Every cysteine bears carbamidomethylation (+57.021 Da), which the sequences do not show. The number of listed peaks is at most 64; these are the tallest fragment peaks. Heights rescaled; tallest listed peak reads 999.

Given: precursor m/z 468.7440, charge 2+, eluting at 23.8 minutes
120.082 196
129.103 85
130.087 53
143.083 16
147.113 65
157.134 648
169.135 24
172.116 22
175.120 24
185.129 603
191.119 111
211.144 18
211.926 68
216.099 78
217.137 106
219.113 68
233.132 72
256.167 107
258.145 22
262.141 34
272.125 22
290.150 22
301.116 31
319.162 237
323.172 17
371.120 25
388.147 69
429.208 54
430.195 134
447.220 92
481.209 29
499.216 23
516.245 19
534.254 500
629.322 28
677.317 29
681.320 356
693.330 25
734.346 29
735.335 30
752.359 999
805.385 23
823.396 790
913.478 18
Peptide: IAAFSQGDK
Confidence: very high, 99%
Other possibilities: none found
Elemental formula: C41H65N11O14
Calculated monoisotopic mass: 935.4712 Da
Precursor mass error: +2.3 ppm
Matched intensity: 91%
Backbone bonds with an ion: 8 of 8
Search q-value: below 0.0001
Protein: Phenazine biosynthesis protein, PhzF family (BruAb1_0110, Q57FQ8)
Location: 6-14
Species: Brucella abortus
Ion assignments: 120.082: immonium F | 129.103: y1-18 | 130.087: y1-17 | 143.083: internal AA | 147.113: y1 | 157.134: a2 | 185.129: b2 | 191.119: internal AF-28 | 216.099: internal SQ | 219.113: internal AF | 256.167: b3 | 262.141: y2 | 290.150: internal AAF | 301.116: internal QGD | 319.162: y3 | 388.147: internal SQGD | 429.208: y4-18 | 430.195: y4-17 | 447.220: y4 | 516.245: y5-18 | 534.254: y5 | 681.320: y6 | 734.346: y7-18 | 735.335: y7-17 | 752.359: y7 | 805.385: y8-18 | 823.396: y8

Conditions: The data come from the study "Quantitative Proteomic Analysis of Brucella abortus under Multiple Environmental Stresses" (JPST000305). The material is from Brucella abortus. The sample: strain: 104-M; material: cells. The protease used was trypsin. What were the spectra measured on? Q Exactive.